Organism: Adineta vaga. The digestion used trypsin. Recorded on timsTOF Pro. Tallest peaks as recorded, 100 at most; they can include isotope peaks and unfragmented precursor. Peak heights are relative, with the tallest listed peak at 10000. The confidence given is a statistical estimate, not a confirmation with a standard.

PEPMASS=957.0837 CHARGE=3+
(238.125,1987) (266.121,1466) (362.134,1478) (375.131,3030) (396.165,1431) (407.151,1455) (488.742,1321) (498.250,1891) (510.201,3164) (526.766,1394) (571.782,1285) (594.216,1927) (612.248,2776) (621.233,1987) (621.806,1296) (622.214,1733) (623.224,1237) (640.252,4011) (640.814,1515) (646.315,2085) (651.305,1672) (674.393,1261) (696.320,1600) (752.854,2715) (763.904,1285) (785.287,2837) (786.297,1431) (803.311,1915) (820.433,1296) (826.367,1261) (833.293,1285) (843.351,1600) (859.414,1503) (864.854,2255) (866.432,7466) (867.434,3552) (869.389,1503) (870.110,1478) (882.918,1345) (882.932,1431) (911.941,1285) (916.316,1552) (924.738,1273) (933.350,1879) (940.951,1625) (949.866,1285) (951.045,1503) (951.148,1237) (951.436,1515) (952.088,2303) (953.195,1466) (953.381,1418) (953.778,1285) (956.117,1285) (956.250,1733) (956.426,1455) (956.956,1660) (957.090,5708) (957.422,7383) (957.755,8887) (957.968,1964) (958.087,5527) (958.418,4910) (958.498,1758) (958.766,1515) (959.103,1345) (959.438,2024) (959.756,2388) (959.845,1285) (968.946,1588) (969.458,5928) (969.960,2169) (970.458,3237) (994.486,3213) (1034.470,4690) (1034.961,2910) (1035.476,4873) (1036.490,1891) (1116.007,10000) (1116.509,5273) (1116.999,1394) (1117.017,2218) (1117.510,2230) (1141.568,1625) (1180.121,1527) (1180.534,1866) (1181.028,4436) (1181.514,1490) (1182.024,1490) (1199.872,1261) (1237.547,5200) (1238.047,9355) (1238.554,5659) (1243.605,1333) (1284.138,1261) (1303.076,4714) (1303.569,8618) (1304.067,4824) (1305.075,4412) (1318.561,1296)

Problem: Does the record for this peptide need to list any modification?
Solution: The answer is no.

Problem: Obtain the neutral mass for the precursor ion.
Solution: Computed: 2868.229 Da. Method: (m/z − 1.00728) × 3.

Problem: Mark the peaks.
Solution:
y6	866.432
y7	994.486
y8	1141.568
y9++	621.806
y11++	752.854
y13++	882.932
y15++	968.946
y16++	1034.470
y17++	1116.007
y18++	1180.534
y19++	1237.547
y20++	1303.076
b3	396.165
b4	510.201
b7	933.350
b5-H2O	621.233
b5-NH3	622.214
b6-NH3	785.287
b7-NH3	916.316
precursor+++	957.090
internal MNE	375.131
b6-NH3 isotope	786.297
y6 isotope	867.434
precursor+++ isotope	957.422
precursor+++ 2nd isotope	957.755
precursor+++ 3rd isotope	958.087
y17++ isotope	1116.509
y17++ 2nd isotope	1117.017
y17++ 3rd isotope	1117.510
y18++ isotope	1181.028
y19++ isotope	1238.047
y19++ 2nd isotope	1238.554
y20++ isotope	1303.569
y20++ 2nd isotope	1304.067

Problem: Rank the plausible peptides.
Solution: TYMNEYMGDFIFDTFQPFYFHR [almost certain, 99%]

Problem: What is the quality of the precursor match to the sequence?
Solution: The deviation from the calculated m/z of 957.0857 is -2.1 ppm.

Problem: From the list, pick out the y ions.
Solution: y6, y7, y8, y9, y11, y13, y15, y16, y17, y18, y19 and y20.